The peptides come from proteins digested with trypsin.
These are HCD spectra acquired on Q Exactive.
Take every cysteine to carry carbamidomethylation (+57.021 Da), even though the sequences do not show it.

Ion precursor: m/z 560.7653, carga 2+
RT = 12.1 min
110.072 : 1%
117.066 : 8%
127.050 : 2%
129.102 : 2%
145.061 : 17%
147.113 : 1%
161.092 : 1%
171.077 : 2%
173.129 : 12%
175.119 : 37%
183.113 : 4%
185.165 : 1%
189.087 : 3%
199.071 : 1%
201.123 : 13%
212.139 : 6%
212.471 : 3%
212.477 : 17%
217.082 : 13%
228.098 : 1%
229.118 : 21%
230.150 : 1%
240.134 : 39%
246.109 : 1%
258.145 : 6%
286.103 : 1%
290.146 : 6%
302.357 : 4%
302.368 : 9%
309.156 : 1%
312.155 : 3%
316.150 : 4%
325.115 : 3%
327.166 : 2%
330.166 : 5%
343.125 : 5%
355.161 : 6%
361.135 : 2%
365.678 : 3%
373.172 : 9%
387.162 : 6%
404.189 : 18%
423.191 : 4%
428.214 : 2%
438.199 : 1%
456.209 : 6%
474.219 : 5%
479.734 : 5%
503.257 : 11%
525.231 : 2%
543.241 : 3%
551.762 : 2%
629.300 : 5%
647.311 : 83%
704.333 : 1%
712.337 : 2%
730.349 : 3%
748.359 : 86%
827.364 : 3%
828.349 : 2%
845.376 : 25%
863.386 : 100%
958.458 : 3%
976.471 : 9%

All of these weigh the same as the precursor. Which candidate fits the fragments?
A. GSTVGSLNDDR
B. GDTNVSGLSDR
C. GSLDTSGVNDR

Candidate C: GSLDTSGVNDR. Matched ions (b and y): 5 for A, 2 for B and 12 for C.

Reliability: very strong
Peak annotations: [(863.386, "y8"), (748.359, "y7"), (647.311, "y6"), (240.134, "b3-H2O"), (175.119, "y1"), (845.376, "y8-H2O"), (229.118, "internal LD"), (404.189, "y3"), (145.061, "b2"), (201.123, "internal SL"), (217.082, "internal DT"), (173.129, "internal SL-CO"), (503.257, "y4"), (373.172, "b4"), (976.471, "y9"), (117.066, "a2"), (456.209, "b5-H2O"), (258.145, "b3"), (355.161, "b4-H2O"), (290.146, "y2"), (387.162, "y3-NH3"), (474.219, "b5"), (629.300, "y6-H2O"), (479.734, "y9-H2O^2"), (330.166, "internal LDT"), (183.113, "internal SL-H2O"), (423.191, "y8-H2O^2"), (316.150, "internal SLD"), (189.087, "internal TS"), (958.458, "y9-H2O"), (730.349, "y7-H2O"), (543.241, "b6-H2O"), (365.678, "y7-H2O^2"), (312.155, "internal LDT-H2O"), (171.077, "internal TS-H2O"), (361.135, "internal DTSG"), (127.050, "b2-H2O"), (551.762, "prec-H2O^2"), (161.092, "internal TS-CO"), (228.098, "internal TSG-H2O"), (199.071, "internal DT-H2O"), (246.109, "internal TSG"), (230.150, "a3")]